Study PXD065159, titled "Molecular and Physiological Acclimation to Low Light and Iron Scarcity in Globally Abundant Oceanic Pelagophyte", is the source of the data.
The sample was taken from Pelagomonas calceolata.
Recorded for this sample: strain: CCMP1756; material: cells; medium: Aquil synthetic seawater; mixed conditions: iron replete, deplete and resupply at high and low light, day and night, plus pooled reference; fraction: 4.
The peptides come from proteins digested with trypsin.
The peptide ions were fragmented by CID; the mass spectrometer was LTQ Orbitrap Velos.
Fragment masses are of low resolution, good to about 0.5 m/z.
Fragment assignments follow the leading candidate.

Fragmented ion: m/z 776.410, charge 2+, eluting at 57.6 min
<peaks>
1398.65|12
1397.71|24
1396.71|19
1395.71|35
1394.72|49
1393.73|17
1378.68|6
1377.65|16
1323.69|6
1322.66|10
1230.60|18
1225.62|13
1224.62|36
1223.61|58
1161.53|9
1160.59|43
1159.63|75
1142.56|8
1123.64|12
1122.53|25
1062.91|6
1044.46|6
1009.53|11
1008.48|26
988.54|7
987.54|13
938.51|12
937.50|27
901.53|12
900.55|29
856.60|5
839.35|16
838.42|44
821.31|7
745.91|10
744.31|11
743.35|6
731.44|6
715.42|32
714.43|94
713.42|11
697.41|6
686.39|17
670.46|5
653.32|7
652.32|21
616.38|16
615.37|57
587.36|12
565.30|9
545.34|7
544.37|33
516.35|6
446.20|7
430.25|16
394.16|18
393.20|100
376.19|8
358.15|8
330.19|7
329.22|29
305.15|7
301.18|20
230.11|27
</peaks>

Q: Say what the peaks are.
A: 301.18 -> a1, 305.15 -> y2-NH3, 329.22 -> b1, 376.19 -> y3-NH3, 393.20 -> y3, 394.16 -> y3 isotope, 430.25 -> b2, 516.35 -> a3, 544.37 -> b3, 545.34 -> b3 isotope, 565.30 -> y5, 587.36 -> a4, 615.37 -> b4, 616.38 -> b4 isotope, 652.32 -> y6, 653.32 -> y6 isotope, 686.39 -> a5, 697.41 -> b5-NH3, 714.43 -> b5, 715.42 -> b5 isotope, 821.31 -> y7-NH3, 838.42 -> y7, 839.35 -> y7 isotope, 900.55 -> b6, 901.53 -> b6 isotope, 937.50 -> y8, 938.51 -> y8 isotope, 987.54 -> b7, 988.54 -> b7 isotope, 1008.48 -> y9, 1009.53 -> y9 isotope, 1044.46 -> b8, 1122.53 -> y10, 1123.64 -> y10 isotope, 1142.56 -> b9-NH3, 1159.63 -> b9, 1160.59 -> b9 isotope, 1223.61 -> y11, 1224.62 -> y11 isotope, 1230.60 -> b10, 1377.65 -> b11, 1378.68 -> b11 isotope

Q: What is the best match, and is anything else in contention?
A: {"(+229.16)-VTNAVWSGDAFR": "confident, 99%"}

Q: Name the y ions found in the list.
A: y3, y5, y6, y7, y8, y9, y10 and y11.

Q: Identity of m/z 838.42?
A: The ion observed at m/z 838.42 is y7. It represents the last 7 residues (WSGDAFR), charge 1+.

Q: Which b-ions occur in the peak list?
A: b1, b2, b3, b4, b5, b6, b7, b8, b9, b10 and b11.

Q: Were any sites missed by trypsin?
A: Zero missed sites.